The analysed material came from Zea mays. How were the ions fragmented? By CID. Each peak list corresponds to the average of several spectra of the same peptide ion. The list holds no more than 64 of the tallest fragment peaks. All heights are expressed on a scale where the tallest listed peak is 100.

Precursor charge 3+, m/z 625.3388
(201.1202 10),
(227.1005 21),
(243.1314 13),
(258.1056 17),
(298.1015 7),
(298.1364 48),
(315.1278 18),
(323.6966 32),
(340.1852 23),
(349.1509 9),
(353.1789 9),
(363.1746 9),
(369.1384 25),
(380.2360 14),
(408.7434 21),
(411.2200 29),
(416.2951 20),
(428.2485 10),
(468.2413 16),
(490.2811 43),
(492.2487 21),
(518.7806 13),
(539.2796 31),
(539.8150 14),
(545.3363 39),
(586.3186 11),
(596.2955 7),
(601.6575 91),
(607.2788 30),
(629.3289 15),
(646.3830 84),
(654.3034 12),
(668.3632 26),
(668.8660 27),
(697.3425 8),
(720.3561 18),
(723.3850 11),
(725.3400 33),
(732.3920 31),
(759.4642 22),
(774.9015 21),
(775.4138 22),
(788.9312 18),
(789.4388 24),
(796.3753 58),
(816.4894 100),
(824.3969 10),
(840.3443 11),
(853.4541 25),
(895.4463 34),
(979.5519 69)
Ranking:
- APELQGEAVYGLTELKR (very high, 98%)
Ion assignments:
(201.1202 10) unassigned,
(227.1005 21) internal-PE,
(243.1314 13) internal-EL,
(258.1056 17) internal-GEA,
(298.1015 7) unassigned,
(298.1364 48) b3,
(315.1278 18) internal-QGE,
(323.6966 32) y5 2+,
(340.1852 23) internal-PEL,
(349.1509 9) unassigned,
(353.1789 9) unassigned,
(363.1746 9) unassigned,
(369.1384 25) unassigned,
(380.2360 14) y6 2+,
(408.7434 21) y7 2+,
(411.2200 29) b4,
(416.2951 20) y3,
(428.2485 10) unassigned,
(468.2413 16) internal-PELQ,
(490.2811 43) y8 2+,
(492.2487 21) unassigned,
(518.7806 13) unassigned,
(539.2796 31) b5,
(539.8150 14) y9 2+,
(545.3363 39) y4,
(586.3186 11) unassigned,
(596.2955 7) b6,
(601.6575 91) y16 3+,
(607.2788 30) unassigned,
(629.3289 15) unassigned,
(646.3830 84) y5,
(654.3034 12) internal-PELQGE,
(668.3632 26) y12 2+,
(668.8660 27) y12 2+ M+1,
(697.3425 8) a7,
(720.3561 18) unassigned,
(723.3850 11) y13-H2O 2+,
(725.3400 33) b7,
(732.3920 31) y13 2+,
(759.4642 22) y6,
(774.9015 21) unassigned,
(775.4138 22) unassigned,
(788.9312 18) y14 2+,
(789.4388 24) y14 2+ M+1,
(796.3753 58) b8,
(816.4894 100) y7,
(824.3969 10) unassigned,
(840.3443 11) unassigned,
(853.4541 25) y15 2+,
(895.4463 34) b9,
(979.5519 69) y8